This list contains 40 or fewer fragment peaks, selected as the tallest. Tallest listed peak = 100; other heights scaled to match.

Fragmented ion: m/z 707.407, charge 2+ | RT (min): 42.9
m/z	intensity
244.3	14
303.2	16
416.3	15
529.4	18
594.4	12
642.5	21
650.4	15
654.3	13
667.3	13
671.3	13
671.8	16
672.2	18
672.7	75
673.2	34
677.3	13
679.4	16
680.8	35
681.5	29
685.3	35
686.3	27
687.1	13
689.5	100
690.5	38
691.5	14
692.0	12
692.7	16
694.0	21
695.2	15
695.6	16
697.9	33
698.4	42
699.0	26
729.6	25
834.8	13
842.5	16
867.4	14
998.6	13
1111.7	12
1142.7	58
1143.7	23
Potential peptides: {"[+57.0215]-TLGDQLSLLLGAR": 0.65, "another sequence or form": 0.35}
Neutral mass: 1412.799 Da
Labelled peaks: a2 244.3 | y3 303.2 | y4 416.3 | y5 529.4 | y6 642.5 | b6-H2O 667.3 | precursor-H2O²⁺ 698.4 | y7 729.6 | y8 842.5 | b8-H2O 867.4 | b9 998.6 | b10 1111.7 | y11 1142.7 | y11+i 1143.7

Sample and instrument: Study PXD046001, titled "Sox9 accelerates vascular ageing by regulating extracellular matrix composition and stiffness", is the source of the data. In terms of species, the sample is from Homo sapiens. Sample conditions: strain: primary aortic vascular smooth muscle cells; material: decellularized extracellular matrix; genotype: Sox9 overexpression; treatment: EGFP-CMV-Sox9 adenovirus; cell state: young (early passage). The protease used was trypsin. Mass spectrometer: Orbitrap Fusion Lumos. Fragments were measured at unit resolution, so match them within 0.5 m/z.